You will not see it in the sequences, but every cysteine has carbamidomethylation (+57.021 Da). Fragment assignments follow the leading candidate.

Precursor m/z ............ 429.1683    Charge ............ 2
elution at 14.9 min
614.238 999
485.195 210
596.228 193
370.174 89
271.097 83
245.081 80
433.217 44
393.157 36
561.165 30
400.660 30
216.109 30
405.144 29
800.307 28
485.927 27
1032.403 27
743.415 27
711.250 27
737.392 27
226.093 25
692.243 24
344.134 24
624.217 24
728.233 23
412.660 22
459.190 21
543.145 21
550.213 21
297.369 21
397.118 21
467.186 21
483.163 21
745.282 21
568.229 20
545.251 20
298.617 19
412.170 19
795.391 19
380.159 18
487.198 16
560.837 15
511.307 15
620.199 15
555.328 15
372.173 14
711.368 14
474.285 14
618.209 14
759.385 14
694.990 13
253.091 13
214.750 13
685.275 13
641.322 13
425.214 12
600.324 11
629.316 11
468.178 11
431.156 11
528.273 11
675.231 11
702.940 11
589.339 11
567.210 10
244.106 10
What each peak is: 271.097 -> y2 +DH, 370.174 -> y3 +V, 485.195 -> y4 +D, 614.238 -> y5 +E, 800.307 -> y6 +W, 400.660 -> y6++, 244.106 -> b2 +GW, 253.091 -> y2-H2O, 467.186 -> y4-H2O, 596.228 -> y5-H2O, 298.617 -> y5-H2O++, 226.093 -> b2-H2O, 216.109 -> a2, 431.156 -> int. WED
Rank 1: GWEDVDH
Match probability: 98%
Competing matches: -
PTMs: none
Chemical formula: C37H48N10O14
Calculated monoisotopic mass: 856.3351 Da
Matched intensity: 63%
Bonds covered: 5 of 6
Residues the ladder does not order: D6-H7

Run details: The sample was prepared from Periconia digitata. Experimental condition: strain: Y3 (CNCM I-4278); material: mycelium. Enzyme used for proteolysis: trypsin. Measured on timsTOF Pro.